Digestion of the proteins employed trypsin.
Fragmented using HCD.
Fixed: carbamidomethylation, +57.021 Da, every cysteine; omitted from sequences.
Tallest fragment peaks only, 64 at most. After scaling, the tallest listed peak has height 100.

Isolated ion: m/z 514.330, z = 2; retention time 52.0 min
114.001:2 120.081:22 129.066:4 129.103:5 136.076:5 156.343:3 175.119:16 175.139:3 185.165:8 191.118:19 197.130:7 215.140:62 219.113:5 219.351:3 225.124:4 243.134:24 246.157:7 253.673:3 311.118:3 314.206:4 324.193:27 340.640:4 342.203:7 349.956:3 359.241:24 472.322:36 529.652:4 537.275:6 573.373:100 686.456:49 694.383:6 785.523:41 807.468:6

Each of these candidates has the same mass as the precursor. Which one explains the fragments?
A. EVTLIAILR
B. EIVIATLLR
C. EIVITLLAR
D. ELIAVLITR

The answer is C, EIVITLLAR.

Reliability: very high
Assignments: {"175.119": "y1", "246.157": "y2", "359.241": "y3", "472.322": "y4", "573.373": "y5", "686.456": "y6", "785.523": "y7", "243.134": "b2", "342.203": "b3", "225.124": "b2-H2O", "324.193": "b3-H2O", "215.140": "a2", "314.206": "a3"}